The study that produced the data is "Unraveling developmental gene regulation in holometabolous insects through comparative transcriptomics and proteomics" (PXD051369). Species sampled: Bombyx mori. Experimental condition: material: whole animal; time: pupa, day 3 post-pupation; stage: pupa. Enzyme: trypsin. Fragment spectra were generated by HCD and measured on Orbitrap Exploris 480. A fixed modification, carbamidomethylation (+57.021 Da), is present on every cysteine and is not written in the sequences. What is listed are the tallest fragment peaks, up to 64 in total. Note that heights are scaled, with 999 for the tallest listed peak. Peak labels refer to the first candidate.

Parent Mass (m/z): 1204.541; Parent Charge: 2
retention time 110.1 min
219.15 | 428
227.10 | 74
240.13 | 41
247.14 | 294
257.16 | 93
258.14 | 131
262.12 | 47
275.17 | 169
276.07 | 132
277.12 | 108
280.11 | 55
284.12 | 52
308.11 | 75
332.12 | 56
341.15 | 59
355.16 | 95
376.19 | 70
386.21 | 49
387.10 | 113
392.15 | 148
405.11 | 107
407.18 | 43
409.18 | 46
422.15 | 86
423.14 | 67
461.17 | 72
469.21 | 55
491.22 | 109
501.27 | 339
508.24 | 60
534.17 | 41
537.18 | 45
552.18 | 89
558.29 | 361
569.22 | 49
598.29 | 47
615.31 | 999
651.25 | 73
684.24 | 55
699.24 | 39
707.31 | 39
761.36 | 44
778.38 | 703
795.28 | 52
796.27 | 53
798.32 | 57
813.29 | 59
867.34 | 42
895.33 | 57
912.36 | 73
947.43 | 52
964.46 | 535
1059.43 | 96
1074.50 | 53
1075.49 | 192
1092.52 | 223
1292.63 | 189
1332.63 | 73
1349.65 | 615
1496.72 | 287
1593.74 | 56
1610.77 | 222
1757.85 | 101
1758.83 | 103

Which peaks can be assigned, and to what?
a(2) (219.15); int. PE (227.10); b(2) (247.14); y(2)-H2O (257.16); y(2)-NH3 (258.14); y(2) (275.17); int. DC (276.07); int. FE (277.12); int. CF-CO (280.11); int. GPE (284.12); int. CF (308.11); int. GGPE (341.15); int. PEQ (355.16); b(3) (376.19); y(3)-H2O (386.21); int. EDC-H2O (387.10); int. FED (392.15); int. EDC (405.11); int. WYG (407.18); int. CFN (422.15); int. DCF (423.14); b(4) (491.22); y(4) (501.27); int. DCFN (537.18); int. FEDC (552.18); y(5) (558.29); int. CFNF (569.22); y(6)-NH3 (598.29); y(6) (615.31); b(5) (651.25); y(7)-NH3 (761.36); y(7) (778.38); b(6) (798.32); b(7)-NH3 (895.33); b(7) (912.36); y(8)-NH3 (947.43); y(8) (964.46); b(8) (1059.43); y(9)-H2O (1074.50); y(9)-NH3 (1075.49); y(9) (1092.52); y(11) (1292.63); y(12)-NH3 (1332.63); y(12) (1349.65); y(13) (1496.72); y(14)-NH3 (1593.74); y(14) (1610.77); y(15) (1757.85)

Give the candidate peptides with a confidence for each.
1. VFEDCFNFGSLQWYGGPEQK: 99%

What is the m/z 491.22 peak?
The peak at m/z 491.22 is the ion b(4), which here means the first 4 residues (VFED), charge 1+.

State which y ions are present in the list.
y2, y4, y5, y6, y7, y8, y9, y11, y12, y13, y14 and y15.

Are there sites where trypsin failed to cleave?
Zero missed sites.

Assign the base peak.
The peak at m/z 615.31 is y(6): the last 6 residues (GGPEQK), charge 1+.